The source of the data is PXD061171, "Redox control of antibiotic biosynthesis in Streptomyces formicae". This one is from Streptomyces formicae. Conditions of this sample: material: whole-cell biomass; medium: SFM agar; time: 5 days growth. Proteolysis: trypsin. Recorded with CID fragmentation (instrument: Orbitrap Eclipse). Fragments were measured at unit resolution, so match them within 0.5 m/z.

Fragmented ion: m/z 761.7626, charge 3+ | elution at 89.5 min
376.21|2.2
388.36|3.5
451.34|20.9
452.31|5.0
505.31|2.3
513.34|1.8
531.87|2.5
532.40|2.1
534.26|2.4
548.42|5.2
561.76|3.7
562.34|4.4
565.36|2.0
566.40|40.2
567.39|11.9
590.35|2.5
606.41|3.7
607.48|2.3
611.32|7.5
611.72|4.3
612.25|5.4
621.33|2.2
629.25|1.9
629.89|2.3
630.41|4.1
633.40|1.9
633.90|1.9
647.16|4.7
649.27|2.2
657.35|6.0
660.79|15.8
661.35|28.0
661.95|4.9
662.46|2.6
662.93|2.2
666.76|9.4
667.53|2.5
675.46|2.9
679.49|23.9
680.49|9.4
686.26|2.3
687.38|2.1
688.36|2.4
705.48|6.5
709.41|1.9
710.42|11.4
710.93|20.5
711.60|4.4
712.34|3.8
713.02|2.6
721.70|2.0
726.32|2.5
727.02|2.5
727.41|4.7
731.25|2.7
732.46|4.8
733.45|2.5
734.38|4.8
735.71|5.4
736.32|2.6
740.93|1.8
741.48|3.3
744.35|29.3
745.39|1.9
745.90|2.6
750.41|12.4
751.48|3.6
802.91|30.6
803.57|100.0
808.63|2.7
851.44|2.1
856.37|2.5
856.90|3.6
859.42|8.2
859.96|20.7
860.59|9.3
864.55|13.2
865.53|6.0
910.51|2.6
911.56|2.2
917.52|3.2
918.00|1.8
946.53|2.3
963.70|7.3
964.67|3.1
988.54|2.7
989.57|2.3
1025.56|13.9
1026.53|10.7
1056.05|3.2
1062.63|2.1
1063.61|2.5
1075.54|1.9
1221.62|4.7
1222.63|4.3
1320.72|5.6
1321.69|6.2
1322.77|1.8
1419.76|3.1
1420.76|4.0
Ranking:
1) (+304.21)-AEYELDPVVVNALDK(+304.21) - confident, 99%
Molecular formula: C91[13C]14H169N19[15N]4O32
Precursor error: +0.2 ppm
Share of listed intensity explained: 49%
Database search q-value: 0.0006
Protein match: Citrate synthase (KY5_2891c, A0A291Q874)
Location: 211-225
Organism: Streptomyces formicae
Precursor neutral mass: 2282.266 Da
Termini: one end was not made by the enzyme
Matched peaks: y1 at 451.34; y2 at 566.40; y3 at 679.49; y4 at 750.41; y5 at 864.55; y6 at 963.70; y7 at 1062.63; y7++ at 531.87; y9++ at 629.89; y11++ at 744.35; y12++ at 808.63; b1 at 376.21; b2 at 505.31; b5 at 910.51; b6 at 1025.56; b8 at 1221.62; b8++ at 611.32; b9 at 1320.72; b9++ at 660.79; b10 at 1419.76; b10++ at 710.42; b12++ at 802.91; b13++ at 859.96; y2-H2O at 548.42; y4-H2O at 732.46; y1 isotope at 452.31; y2 isotope at 567.39; y3 isotope at 680.49; y4 isotope at 751.48; y5 isotope at 865.53; y6 isotope at 964.67; b6 isotope at 1026.53; b8 isotope at 1222.63